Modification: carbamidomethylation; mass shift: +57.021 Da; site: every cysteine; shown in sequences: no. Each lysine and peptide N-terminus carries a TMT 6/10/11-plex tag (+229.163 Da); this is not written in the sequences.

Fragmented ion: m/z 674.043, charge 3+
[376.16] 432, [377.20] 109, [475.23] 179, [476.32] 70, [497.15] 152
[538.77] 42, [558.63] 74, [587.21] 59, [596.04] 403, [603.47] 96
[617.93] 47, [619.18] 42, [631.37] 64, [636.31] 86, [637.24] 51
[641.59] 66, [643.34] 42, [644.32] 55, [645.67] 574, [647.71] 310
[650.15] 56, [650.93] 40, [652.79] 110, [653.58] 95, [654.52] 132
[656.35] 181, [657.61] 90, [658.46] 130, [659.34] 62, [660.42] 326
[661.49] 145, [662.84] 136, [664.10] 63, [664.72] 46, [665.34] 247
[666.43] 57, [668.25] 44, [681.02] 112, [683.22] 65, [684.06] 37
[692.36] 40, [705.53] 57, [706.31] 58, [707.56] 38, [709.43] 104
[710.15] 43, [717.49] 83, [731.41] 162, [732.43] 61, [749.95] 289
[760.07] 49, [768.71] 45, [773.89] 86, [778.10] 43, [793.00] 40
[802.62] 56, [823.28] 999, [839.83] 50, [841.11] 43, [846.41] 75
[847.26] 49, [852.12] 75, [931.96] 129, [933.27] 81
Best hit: QM(+15.99)IVEETGGVAGQVK
Est. probability: 99%
Close rivals: none close
Modifications: oxidation on M2
Intensity explained: 54%
Cleavages seen: 8 of 14
Taxon: Saccharomyces cerevisiae
Measured neutral mass: 2019.107 Da
Ion assignments: {"376.16": "y1", "377.20": "y1 iso1", "475.23": "y2", "476.32": "y2 iso1", "596.04": "b9^2", "603.47": "y3", "636.31": "b10-18^2", "645.67": "b10^2", "652.79": "y11^2", "660.42": "y4", "661.49": "y4 iso1", "681.02": "b11^2", "709.43": "b12^2", "717.49": "b4", "731.41": "y5", "732.43": "y5 iso1", "773.89": "b13^2", "823.28": "b14^2", "846.41": "b5", "847.26": "b5 iso1"}

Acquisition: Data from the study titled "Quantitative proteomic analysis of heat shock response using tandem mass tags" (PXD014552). The sample analysed here came from Saccharomyces cerevisiae. Recorded for this sample: run type: fraction series; method: TMT 2-plex, multinotch SPS-MS3, Orbitrap Fusion; fraction: super-fraction 11. Expect fragment mass errors of up to 0.5 m/z.